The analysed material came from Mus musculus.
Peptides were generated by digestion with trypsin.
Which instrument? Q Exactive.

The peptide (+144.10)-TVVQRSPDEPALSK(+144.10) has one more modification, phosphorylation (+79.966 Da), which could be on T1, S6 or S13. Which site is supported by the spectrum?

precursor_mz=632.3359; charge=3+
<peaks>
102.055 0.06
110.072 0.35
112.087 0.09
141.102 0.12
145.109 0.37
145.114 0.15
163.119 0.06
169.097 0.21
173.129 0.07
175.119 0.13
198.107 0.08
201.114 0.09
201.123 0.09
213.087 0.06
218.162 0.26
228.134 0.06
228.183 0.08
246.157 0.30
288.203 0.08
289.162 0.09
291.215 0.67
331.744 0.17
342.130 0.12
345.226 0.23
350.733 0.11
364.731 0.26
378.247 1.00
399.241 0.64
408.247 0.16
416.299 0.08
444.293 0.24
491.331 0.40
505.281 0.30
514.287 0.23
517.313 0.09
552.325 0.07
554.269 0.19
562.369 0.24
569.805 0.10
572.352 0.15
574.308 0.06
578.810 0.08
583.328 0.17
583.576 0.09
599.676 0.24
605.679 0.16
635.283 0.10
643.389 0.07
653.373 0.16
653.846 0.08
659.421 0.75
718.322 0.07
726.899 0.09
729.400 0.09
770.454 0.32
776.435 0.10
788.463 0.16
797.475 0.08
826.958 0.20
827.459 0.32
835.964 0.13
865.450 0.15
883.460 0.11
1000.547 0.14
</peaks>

Supporting ion data: b1 at 246.157, b5^2 at 364.731 and b3 at 444.293. Fit: S6, not T1. Looking at y2 at 378.247, y3 at 491.331 and y5 at 659.421, the match is with S6, not with S13. The peptide is (+144.10)-TVVQRS(+79.97)PDEPALSK(+144.10); the site is S6.

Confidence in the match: 99%
Fragment matches:
102.055 immonium E
112.087 immonium R-17
141.102 PA-28 internal
145.109 whole tag
169.097 PA internal
173.129 LS-28 internal
201.123 LS internal
213.087 PD internal
218.162 a1
228.134 VQ internal
246.157 b1
291.215 y1
342.130 PDE internal
345.226 b2
364.731 b5^2
378.247 y2
399.241 b6-98^2
416.299 a3
444.293 b3
491.331 y3
505.281 b8-98^2
554.269 b8^2
562.369 y4
569.805 b9-98^2
572.352 b4
599.676 parent-98^3
653.846 b11-98^2
659.421 y5
726.899 y12-98^2
770.454 y6-18
776.435 y13-98^2
788.463 y6
797.475 b6-98
1000.547 y8